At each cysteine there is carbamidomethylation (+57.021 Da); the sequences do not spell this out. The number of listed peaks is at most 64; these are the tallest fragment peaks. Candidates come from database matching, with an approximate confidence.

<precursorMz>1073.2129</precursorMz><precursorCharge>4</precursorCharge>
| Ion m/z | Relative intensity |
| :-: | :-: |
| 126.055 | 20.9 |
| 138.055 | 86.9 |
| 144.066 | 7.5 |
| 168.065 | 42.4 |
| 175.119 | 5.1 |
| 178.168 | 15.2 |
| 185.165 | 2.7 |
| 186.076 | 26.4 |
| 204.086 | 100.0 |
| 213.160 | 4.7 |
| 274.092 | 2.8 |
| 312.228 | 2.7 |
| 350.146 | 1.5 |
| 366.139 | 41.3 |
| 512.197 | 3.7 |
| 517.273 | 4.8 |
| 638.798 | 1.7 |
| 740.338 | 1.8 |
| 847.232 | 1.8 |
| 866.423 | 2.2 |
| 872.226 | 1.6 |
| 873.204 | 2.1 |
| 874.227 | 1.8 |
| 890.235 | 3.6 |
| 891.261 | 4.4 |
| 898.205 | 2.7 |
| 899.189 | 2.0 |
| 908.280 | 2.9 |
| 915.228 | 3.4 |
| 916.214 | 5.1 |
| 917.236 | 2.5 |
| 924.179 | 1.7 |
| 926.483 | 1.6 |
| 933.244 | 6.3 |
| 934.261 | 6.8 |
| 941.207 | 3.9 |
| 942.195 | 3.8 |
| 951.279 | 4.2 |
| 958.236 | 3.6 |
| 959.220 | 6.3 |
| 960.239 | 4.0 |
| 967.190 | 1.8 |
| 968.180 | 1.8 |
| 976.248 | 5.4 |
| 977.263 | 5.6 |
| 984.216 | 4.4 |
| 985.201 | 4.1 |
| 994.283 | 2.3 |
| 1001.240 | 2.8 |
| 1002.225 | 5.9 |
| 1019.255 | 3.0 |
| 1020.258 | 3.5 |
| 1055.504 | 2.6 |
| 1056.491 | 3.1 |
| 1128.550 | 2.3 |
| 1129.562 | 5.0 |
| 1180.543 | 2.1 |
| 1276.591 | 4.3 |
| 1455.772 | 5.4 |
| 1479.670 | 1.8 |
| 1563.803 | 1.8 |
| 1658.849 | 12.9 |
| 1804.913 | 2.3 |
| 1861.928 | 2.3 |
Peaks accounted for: none made
Shortlist: unknown

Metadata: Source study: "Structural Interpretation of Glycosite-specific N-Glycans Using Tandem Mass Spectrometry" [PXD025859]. Sample details: organism: Mus musculus; material: brain; treatment: untreated; extract: C18 desalting, MAX then HILIC glycopeptide enrichment. Digestion enzyme: trypsin. The measurements used Orbitrap Fusion Lumos as the mass spectrometer and HCD for fragmentation.